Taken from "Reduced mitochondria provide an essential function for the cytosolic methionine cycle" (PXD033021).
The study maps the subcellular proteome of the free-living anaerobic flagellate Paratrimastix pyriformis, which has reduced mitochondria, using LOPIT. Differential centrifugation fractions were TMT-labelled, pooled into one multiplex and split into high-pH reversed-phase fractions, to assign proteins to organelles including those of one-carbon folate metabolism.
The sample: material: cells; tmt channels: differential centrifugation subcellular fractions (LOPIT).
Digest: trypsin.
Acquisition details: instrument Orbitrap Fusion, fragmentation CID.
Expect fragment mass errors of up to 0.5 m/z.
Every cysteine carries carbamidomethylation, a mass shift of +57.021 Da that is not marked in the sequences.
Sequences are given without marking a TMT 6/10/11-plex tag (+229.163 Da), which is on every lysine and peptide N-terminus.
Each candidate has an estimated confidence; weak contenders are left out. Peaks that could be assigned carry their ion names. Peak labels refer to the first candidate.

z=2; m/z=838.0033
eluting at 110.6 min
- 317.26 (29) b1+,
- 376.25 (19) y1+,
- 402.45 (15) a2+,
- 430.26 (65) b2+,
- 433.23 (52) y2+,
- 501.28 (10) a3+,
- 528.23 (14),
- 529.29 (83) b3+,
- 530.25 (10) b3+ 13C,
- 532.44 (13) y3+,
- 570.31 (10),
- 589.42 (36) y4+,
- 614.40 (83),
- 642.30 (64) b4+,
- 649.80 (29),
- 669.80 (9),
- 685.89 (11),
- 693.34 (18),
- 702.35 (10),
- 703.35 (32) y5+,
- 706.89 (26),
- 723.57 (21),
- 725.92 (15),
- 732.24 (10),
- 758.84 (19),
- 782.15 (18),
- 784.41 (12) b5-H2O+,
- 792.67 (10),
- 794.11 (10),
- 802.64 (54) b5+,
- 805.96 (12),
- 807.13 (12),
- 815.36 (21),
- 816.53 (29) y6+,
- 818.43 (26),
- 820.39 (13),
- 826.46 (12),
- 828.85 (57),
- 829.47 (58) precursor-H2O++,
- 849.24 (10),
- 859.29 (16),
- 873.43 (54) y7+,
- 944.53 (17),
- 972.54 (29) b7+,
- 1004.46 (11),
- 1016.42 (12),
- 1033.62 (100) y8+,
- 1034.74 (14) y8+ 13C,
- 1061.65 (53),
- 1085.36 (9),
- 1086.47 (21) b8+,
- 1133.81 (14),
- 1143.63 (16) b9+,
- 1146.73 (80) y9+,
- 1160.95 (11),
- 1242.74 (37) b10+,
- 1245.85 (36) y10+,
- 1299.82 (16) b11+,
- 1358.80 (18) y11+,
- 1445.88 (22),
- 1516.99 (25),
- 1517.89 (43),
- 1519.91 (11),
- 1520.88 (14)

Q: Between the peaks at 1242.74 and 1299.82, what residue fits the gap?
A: Peak-to-peak difference 57.08; matches glycine (G), residue mass 57.02.

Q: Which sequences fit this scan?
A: SIVICGLNGVGK - very strong

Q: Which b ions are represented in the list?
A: b1, b2, b3, b4, b5, b7, b8, b9, b10 and b11.

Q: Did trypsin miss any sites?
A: Zero missed sites.

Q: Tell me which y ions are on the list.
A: y1, y2, y3, y4, y5, y6, y7, y8, y9, y10 and y11.